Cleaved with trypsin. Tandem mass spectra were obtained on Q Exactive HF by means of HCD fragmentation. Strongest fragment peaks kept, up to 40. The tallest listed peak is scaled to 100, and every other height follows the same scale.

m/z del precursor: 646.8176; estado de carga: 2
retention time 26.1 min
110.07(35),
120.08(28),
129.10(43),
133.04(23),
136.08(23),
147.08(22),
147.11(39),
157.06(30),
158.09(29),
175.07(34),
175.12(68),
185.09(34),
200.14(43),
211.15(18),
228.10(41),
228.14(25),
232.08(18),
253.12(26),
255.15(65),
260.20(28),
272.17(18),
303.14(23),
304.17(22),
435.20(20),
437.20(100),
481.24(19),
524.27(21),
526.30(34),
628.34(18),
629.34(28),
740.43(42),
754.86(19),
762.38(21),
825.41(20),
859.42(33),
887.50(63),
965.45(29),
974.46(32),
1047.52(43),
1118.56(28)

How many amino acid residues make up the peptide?
A total of 11 residues.

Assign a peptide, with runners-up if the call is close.
SSAC(+57.02)FTLHELK
Confidence: 0.99
Could also be: none in contention

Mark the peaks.
887.50,y7
1047.52,y8
129.10,y1-H2O
740.43,y6
228.10,b3-H2O
147.11,y1
110.07,immonium H
175.07,b2
526.30,y4
157.06,b2-H2O
120.08,immonium F
260.20,y2
1118.56,y9
133.04,immonium C(cam)
147.08,a2
524.27,y8^2

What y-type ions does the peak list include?
y1, y2, y4, y6, y7, y8 and y9.